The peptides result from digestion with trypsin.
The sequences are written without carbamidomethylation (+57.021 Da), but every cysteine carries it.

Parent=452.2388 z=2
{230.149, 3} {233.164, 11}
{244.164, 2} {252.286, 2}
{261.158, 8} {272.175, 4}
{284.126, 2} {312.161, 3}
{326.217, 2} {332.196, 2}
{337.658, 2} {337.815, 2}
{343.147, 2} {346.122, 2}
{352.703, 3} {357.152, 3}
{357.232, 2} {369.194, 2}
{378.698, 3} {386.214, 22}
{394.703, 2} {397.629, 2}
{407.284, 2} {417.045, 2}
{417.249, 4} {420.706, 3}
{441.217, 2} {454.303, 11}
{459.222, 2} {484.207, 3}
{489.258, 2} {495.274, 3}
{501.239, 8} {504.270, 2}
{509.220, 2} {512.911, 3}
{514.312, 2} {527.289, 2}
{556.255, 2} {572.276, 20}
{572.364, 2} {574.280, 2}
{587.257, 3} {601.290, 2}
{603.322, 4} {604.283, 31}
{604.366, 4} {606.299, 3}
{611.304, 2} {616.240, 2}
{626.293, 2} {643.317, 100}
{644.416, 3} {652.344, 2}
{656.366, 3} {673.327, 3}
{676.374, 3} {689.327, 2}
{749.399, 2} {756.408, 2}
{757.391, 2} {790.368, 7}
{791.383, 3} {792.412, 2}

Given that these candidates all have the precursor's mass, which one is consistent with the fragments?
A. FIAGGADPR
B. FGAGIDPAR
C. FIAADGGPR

Chosen: C (FIAADGGPR). How many b and y ions does each candidate match? 7 for A, 2 for B and 9 for C.

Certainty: secure
Annotated peaks:
- 233.164: a2
- 261.158: b2
- 272.175: y2
- 312.161: y3-NH3
- 332.196: b3
- 369.194: y4-NH3
- 378.698: y8 2+
- 386.214: y4
- 484.207: y5-NH3
- 501.239: y5
- 572.276: y6
- 626.293: y7-NH3
- 643.317: y7
- 756.408: y8